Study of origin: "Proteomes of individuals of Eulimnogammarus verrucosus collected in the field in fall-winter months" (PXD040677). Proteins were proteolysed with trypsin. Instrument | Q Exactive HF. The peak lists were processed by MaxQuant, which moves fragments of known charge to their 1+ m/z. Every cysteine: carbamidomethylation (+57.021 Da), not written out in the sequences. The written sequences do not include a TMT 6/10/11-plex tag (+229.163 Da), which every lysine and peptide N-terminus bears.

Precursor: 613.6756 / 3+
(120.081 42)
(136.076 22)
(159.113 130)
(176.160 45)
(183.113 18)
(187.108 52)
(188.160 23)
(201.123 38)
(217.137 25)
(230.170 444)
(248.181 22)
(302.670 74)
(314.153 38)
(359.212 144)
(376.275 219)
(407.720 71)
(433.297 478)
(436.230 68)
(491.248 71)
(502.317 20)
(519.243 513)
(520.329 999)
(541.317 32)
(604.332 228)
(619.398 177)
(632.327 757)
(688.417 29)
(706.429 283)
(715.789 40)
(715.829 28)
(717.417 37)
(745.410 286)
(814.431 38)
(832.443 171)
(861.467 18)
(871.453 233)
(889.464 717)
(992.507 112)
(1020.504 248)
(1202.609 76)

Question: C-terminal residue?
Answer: Lysine (K).

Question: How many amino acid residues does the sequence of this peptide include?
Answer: It has 13 residues.

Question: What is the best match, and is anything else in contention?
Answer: ECIISGMLSVSGK
P(correct): 0.99
Other candidates: none

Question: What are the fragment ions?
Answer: int(SV-CO) = 159.113, int(IS-H2O) = 183.113, int(SV) = 187.108, int(IS) = 201.123, cleaved tag = 230.170, b1 = 359.212, y1 = 376.275, y2 = 433.297, a2 = 491.248, y3-H2O = 502.317, b2 = 519.243, y3 = 520.329, a3 = 604.332, y4 = 619.398, b3 = 632.327, y5-H2O = 688.417, y5 = 706.429, a4 = 717.417, b4 = 745.410, b5-H2O = 814.431, b5 = 832.443, a6 = 861.467, b6-H2O = 871.453, b6 = 889.464, a7 = 992.507, b7 = 1020.504, b9-H2O = 1202.609

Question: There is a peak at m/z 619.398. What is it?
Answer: Ion y4 is the peak at m/z 619.398: the last 4 residues (VSGK), charge 1+.

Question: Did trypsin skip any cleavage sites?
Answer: None.

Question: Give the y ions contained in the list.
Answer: y1, y2, y3, y4 and y5.

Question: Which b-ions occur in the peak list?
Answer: b1, b2, b3, b4, b5, b6 and b7.